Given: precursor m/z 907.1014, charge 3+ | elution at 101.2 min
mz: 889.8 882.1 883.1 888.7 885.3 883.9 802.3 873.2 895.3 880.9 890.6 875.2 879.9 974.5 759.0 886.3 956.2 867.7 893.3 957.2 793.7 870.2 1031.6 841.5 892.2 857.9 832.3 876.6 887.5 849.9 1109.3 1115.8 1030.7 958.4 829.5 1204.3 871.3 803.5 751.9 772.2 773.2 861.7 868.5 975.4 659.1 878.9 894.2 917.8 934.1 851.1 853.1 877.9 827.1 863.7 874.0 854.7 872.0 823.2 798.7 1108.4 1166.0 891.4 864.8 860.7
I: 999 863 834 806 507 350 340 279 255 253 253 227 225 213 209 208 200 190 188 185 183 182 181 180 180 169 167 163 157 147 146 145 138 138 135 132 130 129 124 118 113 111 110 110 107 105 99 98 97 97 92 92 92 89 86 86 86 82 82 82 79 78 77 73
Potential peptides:
- (ac)-MESIGVLLAC(cam)PMNPYLEDQLNNR (high, 90%)
PTMs: acetylation on the N-terminus and carbamidomethylation on C10
Calculated mass: 2718.2815 Da
Precursor error: +0.3 ppm
Share of listed intensity explained: 23%
Bonds covered: 7 of 22
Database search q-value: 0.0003
Residues the ladder does not order: M1-S3, I4-V6, P11-E17, D18-R23
Assignments: b6 = 659.1, y6 = 759.0, b7 = 772.2, y13++ = 802.3, y14++ = 882.1, b8 = 885.3, b8 M+1 = 886.3, y15++ = 917.8, b9 = 956.2, y16++ = 974.5, y20++ = 1166.0

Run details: The proteins had been digested by trypsin. Fragmented using CID. The fragment scans are low resolution (about ±0.5 m/z).